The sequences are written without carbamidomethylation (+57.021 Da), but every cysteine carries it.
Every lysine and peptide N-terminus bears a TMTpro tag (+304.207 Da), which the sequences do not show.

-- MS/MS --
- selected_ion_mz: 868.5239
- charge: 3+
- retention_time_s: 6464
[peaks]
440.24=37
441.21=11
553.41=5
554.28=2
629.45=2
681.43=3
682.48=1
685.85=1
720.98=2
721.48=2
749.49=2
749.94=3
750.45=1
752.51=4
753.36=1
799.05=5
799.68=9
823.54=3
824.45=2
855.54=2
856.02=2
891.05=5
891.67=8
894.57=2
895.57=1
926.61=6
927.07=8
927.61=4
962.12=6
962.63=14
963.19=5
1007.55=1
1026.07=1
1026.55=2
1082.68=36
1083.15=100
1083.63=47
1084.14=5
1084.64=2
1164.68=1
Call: TLPVAIGGTAALAGVLAAAQLPPAR
Confidence in the match: 90%
Chemical formula: C112[13C]7H204N30[15N]2O32
Error: +0.1 ppm
Bonds covered: 8 of 24
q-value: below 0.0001
From protein: Putative membrane protein (KY5_7092c, A0A291QJW4)
Peak assignments: 440.24 y4; 441.21 y4 isotope; 553.41 y5; 554.28 y5 isotope; 681.43 y6; 682.48 y6 isotope; 749.49 b14++; 752.51 y7; 753.36 y7 isotope; 799.05 b15++; 823.54 y8; 824.45 y8 isotope; 855.54 b16++; 891.05 b17++; 894.57 y9; 895.57 y9 isotope; 926.61 b18++; 962.12 b19++; 1083.15 b21++

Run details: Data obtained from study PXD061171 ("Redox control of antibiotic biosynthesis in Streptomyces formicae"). Sample source (organism): Streptomyces formicae. Recorded for this sample: material: whole-cell biomass; medium: SFM agar; time: 5 days growth. The sample was digested using trypsin. Fragmentation: CID; instrument: Orbitrap Eclipse. Fragment m/z values are accurate only to about 0.5.